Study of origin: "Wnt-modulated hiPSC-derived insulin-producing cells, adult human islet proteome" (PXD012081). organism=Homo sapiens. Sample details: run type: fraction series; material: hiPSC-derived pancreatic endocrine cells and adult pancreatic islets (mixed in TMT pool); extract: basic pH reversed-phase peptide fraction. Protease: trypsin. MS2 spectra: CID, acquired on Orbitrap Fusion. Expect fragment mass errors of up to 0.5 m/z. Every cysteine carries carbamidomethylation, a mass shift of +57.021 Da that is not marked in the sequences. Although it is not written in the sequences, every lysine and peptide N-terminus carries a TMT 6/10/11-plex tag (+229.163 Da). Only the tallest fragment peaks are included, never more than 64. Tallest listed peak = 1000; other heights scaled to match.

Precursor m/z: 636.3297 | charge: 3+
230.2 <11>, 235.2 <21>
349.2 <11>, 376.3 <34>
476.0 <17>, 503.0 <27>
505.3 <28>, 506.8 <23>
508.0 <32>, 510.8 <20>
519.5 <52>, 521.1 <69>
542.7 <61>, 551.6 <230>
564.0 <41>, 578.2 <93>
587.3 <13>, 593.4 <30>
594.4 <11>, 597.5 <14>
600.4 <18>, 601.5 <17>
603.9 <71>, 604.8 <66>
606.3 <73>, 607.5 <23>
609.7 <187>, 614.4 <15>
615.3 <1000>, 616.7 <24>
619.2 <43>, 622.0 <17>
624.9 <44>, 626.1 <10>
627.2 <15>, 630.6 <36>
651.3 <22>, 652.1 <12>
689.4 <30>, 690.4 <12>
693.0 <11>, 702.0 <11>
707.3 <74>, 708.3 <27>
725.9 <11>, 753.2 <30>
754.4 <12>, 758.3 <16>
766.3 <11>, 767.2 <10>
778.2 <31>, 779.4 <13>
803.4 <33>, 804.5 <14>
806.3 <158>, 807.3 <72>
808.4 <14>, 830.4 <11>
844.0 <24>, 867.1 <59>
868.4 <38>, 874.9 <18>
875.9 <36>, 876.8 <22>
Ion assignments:
376.3: y1 +K
505.3: y2 +E
606.3: y3 +T
753.2: y4 +M(ox)
551.6: y7^2+ +PHN
593.4: b3 +YAE
707.3: b4 +N
806.3: b5 +V
578.2: b8^2+ +PHN
651.3: b9^2+ +M(ox)
689.4: b4-H2O
594.4: b3 isotope
607.5: y3 isotope
690.4: b4-H2O isotope
708.3: b4 isotope
754.4: y4 isotope
807.3: b5 isotope
Match: YAENVPHNM(ox)TEK
Match confidence: 0.99
PTMs: oxidation on M9
Calculated mass: 1905.9660 Da
Neutral mass: 1905.967 Da
Residues whose order the peaks leave open: Y1-E3, P6-N8